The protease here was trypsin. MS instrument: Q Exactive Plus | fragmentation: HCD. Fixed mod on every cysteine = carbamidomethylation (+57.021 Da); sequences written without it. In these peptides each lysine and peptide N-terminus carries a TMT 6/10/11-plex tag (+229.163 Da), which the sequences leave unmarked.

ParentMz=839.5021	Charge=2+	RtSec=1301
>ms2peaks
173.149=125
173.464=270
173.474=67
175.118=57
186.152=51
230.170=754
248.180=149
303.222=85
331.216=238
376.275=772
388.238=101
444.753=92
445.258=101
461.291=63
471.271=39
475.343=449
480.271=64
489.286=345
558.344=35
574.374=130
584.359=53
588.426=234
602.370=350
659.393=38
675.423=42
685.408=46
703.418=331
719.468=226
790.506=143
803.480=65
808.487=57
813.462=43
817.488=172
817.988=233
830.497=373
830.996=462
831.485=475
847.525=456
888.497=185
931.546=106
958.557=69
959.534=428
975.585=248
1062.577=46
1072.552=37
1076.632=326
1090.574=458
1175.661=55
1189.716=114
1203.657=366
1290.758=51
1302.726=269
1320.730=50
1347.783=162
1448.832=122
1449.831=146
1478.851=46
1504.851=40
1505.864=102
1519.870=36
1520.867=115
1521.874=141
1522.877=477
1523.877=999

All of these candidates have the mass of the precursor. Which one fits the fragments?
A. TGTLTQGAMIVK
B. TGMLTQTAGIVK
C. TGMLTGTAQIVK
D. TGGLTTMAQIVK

Candidate A: TGTLTQGAMIVK. The counts of b and y ions that match are 21 for A, 10 for B, 10 for C and 13 for D.

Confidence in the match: very strong
Fragment assignments: y1 at 376.275, y2 at 475.343, y3 at 588.426, y4 at 719.468, y5 at 790.506, y6 at 847.525, y7 at 975.585, y8 at 1076.632, y9 at 1189.716, y10 at 1290.758, y11 at 1347.783, b1 at 331.216, b2 at 388.238, b3 at 489.286, b4 at 602.370, b5 at 703.418, b7 at 888.497, b8 at 959.534, b9 at 1090.574, b10 at 1203.657, b11 at 1302.726, y7-NH3 at 958.557, b3-H2O at 471.271, b4-H2O at 584.359, b5-H2O at 685.408, b6-H2O at 813.462, a1 at 303.222, a3 at 461.291, a4 at 574.374, a5 at 675.423, a9 at 1062.577, a10 at 1175.661, precursor-H2O 2+ at 830.497, intact tag at 230.170, precursor-H2O 2+ isotope at 830.996